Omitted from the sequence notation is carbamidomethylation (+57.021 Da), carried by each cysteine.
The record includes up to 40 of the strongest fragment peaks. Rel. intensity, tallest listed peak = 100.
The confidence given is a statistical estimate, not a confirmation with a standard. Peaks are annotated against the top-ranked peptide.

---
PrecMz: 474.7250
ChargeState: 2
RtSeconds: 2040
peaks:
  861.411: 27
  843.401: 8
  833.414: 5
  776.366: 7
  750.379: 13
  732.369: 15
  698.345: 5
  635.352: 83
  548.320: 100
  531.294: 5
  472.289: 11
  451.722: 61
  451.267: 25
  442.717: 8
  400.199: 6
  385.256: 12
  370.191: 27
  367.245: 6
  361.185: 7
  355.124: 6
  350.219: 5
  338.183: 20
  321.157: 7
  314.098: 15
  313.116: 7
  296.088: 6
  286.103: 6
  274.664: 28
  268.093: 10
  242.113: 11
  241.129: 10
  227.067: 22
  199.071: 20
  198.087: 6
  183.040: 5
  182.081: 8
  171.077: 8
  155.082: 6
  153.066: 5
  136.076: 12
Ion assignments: [(182.081, "y(1)"), (338.183, "y(2)"), (548.320, "y(4)"), (274.664, "y(4)²⁺"), (750.379, "y(6)"), (199.071, "b(2)"), (286.103, "b(3)"), (321.157, "y(2)-NH3"), (531.294, "y(4)-NH3"), (732.369, "y(6)-H2O"), (268.093, "b(3)-H2O"), (171.077, "a(2)"), (367.245, "int LPR"), (136.076, "immonium Y")]
Match: [Gln->pyro-Glu]-QSSDLPRY (confidence 75%); alternatively [Gln->pyro-Glu]-QSSDPLRY (confidence 25%)
The peaks leave doubt about the order of one residue pair.

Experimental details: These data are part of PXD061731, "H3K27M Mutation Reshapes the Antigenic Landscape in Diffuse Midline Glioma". The sample material stems from Homo sapiens. Sample conditions: strain: BT245; material: cells; genotype: H3K27M knockout (mutant H3F3A allele disrupted); health: diffuse midline glioma, H3K27-altered; treatment: untreated; medium: tumour stem medium; extract: HLA class I immunoprecipitation (W6/32). Protease digestion: not performed. Which instrument and fragmentation? Orbitrap Exploris 480 and HCD.